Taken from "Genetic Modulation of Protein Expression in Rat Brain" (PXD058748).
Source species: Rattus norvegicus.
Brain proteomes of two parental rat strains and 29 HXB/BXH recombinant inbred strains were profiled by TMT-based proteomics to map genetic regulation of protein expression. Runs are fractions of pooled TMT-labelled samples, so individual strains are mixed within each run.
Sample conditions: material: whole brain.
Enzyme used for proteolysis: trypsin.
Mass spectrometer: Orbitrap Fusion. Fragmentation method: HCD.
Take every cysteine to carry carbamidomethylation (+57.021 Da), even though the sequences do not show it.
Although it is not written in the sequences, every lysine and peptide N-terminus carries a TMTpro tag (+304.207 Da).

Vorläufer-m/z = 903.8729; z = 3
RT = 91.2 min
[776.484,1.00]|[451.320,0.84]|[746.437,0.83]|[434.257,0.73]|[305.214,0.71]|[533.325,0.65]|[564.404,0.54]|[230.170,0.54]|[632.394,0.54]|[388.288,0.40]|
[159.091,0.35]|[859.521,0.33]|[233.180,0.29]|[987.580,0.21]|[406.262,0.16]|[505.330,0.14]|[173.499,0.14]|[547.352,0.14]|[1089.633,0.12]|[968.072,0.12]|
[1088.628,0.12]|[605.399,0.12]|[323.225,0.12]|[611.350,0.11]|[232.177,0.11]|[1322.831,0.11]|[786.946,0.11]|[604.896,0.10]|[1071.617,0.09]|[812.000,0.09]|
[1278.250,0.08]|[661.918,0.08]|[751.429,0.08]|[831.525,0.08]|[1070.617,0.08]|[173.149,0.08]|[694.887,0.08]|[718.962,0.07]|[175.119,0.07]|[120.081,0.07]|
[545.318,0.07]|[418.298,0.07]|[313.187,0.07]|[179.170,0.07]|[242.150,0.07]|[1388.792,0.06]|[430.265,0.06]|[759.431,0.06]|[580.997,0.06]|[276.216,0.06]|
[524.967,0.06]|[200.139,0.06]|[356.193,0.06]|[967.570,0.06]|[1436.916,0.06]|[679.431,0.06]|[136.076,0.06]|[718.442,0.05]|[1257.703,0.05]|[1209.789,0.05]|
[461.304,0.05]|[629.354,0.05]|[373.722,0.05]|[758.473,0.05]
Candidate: EVVNIQTWINKPDIK - 0.99
Modifications: only the fixed ones
Elemental formula: C106[13C]21H208N24[15N]6O33
Bond coverage: 13 of 14
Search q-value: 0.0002
Precursor neutral mass: 2708.597 Da
Order taken from the database: W8-I9
Peak labels: 451.32 -> y1, 564.40 -> y2, 679.43 -> y3, 776.48 -> y4, 604.90 -> y5^2, 1322.83 -> y6, 661.92 -> y6^2, 434.26 -> b1, 533.33 -> b2, 632.39 -> b3, 746.44 -> b4, 859.52 -> b5, 987.58 -> b6, 1088.63 -> b7, 967.57 -> b11^2, 758.47 -> y4-18, 1070.62 -> b7-18, 406.26 -> a1, 505.33 -> a2, 718.44 -> a4, 831.53 -> a5, 242.15 -> int. IQ, 313.19 -> int. VVN, 356.19 -> int. NIQ, 547.35 -> int. NK, 759.43 -> int. NKPD, 159.09 -> W immonium, 305.21 -> tag ion, 605.40 -> y5^2 isotope, 968.07 -> b11^2 isotope, 1071.62 -> b7-18 isotope, 1089.63 -> b7 isotope